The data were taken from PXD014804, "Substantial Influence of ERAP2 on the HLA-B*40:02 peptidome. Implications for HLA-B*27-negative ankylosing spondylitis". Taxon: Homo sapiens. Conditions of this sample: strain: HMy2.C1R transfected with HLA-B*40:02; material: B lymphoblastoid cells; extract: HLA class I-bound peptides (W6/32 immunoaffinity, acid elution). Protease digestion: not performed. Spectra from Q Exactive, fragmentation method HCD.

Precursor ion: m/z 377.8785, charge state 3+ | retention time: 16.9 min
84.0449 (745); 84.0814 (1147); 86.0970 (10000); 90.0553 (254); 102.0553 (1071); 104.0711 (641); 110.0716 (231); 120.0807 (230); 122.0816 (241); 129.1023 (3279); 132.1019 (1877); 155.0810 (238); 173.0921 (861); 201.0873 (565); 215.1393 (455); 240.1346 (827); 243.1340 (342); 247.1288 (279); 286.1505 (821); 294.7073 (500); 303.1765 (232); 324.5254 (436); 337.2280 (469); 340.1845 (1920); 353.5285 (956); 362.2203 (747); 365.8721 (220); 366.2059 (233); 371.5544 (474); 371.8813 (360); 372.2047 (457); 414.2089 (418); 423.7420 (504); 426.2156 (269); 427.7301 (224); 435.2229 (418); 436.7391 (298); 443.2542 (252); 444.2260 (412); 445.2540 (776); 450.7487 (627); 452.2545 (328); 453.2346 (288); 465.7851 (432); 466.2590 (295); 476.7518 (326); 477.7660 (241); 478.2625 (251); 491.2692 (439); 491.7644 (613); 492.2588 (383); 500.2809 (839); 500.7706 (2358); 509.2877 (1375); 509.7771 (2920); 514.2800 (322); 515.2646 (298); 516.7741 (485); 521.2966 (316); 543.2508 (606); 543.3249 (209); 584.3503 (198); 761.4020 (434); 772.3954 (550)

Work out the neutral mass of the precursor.
1130.614 Da. Working: subtract the proton mass 1.00728 from the m/z, then multiply by 3.

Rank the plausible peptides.
- IEKEKEKDL (very strong)

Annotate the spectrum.
132.1019	y1 +L
247.1288	y2 +D
761.4020	y6
445.2540	y7^2 +K
509.7771	y8^2 +E
340.1845	y8^3
243.1340	b2 +IE
500.2809	b4 +KE
443.2542	b7^2 +KEK
500.7706	b8^2 +D
436.7391	y7-NH3^2
491.7644	b8-H2O^2
492.2588	b8-NH3^2
215.1393	a2
371.8813	prec-H2O^3
372.2047	prec-NH3^3
84.0449	imm(E-H2O)
84.0814	imm(K-NH3)
86.0970	imm(L/I)
102.0553	imm(E)